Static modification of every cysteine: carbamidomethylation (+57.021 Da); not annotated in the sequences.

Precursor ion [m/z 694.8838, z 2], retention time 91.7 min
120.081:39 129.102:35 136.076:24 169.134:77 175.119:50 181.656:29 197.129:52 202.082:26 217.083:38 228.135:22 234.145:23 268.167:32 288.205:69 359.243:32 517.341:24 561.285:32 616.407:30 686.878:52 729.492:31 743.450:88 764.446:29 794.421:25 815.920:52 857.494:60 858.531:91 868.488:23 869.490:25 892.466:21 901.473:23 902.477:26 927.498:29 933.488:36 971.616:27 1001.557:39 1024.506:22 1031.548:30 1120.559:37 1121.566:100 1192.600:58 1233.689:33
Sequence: TDSNIEIVALVSK (high, 99%)
Modified residues: none
Molecular formula: C60H105N15O22
Precursor error: -2.0 ppm
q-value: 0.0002
Source protein: Conserved protein (Rv1366A, V5QQR7)
Protein's organism: Mycobacterium tuberculosis
Ions assigned:
120.081 39 ?
129.102 35 y1-H2O
136.076 24 ?
169.134 77 ?
175.119 50 ?
181.656 29 ?
197.129 52 ?
202.082 26 ?
217.083 38 b2
228.135 22 ?
234.145 23 y2
268.167 32 ?
288.205 69 ?
359.243 32 ?
517.341 24 y5
561.285 32 ?
616.407 30 y6
686.878 52 ?
729.492 31 y7
743.450 88 ?
764.446 29 ?
794.421 25 ?
815.920 52 ?
857.494 60 ?
858.531 91 y8
868.488 23 ?
869.490 25 ?
892.466 21 ?
901.473 23 ?
902.477 26 ?
927.498 29 ?
933.488 36 ?
971.616 27 y9
1001.557 39 ?
1024.506 22 ?
1031.548 30 ?
1120.559 37 ?
1121.566 100 ?
1192.600 58 ?
1233.689 33 ?

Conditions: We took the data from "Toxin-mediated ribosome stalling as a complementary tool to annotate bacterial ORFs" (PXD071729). Organism: Mycobacterium tuberculosis H37Rv. The proteins underwent trypsin digestion. The peptides were measured on Orbitrap Eclipse.